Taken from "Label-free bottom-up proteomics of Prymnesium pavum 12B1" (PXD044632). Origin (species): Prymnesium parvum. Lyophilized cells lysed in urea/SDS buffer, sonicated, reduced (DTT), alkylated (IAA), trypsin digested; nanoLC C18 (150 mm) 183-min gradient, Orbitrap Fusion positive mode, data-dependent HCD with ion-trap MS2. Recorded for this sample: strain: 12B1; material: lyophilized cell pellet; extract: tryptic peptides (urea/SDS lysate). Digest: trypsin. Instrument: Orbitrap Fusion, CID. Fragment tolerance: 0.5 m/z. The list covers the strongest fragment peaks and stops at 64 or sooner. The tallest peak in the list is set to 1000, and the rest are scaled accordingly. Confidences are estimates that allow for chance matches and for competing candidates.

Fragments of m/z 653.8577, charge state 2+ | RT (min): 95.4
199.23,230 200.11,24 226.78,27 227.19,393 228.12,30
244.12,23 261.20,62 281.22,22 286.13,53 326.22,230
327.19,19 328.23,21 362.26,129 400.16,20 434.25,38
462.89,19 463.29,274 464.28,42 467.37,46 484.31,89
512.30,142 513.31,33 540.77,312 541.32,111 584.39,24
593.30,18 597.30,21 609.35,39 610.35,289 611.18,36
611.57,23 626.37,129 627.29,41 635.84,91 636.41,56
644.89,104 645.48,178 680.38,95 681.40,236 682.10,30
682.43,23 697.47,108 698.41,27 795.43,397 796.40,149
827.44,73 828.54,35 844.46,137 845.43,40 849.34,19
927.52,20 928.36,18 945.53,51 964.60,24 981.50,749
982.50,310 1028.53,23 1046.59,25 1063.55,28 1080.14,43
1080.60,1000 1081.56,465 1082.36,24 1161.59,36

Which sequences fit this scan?
LIVWNAFTTNK
Match probability: 0.99
Next best: none close

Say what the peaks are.
1080.60 (y9), 981.50 (y8), 1081.56 (y9 iso1), 795.43 (y7), 227.19 (b2), 540.77 (y9 2+), 982.50 (y8 iso1), 610.35 (y5), 463.29 (y4), 681.40 (y6), 326.22 (b3), 199.23 (a2), 796.40 (y7 iso1), 512.30 (b4), 844.46 (b7), 362.26 (y3), 626.37 (b5), 697.47 (b6), 644.89 (prec-H2O 2+), 680.38 (b6-NH3), 484.31 (a4), 827.44 (b7-NH3), 261.20 (y2), 945.53 (b8), 464.28 (y4 iso1), 627.29 (b5 iso1), 845.43 (b7 iso1), 609.35 (b5-NH3), 611.18 (y5 iso1), 828.54 (b7-NH3 iso1), 513.31 (b4 iso1), 1063.55 (y9-NH3), 698.41 (b6 iso1), 1046.59 (b9), 1028.53 (b9-H2O), 244.12 (y2-NH3), 597.30 (y10 2+), 927.52 (b8-H2O), 593.30 (y5-NH3)

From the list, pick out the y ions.
y2, y3, y4, y5, y6, y7, y8, y9 and y10.

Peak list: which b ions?
b2, b3, b4, b5, b6, b7, b8 and b9.

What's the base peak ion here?
That's y9 at m/z 1080.60, in other words the last 9 residues (VWNAFTTNK), charge 1+.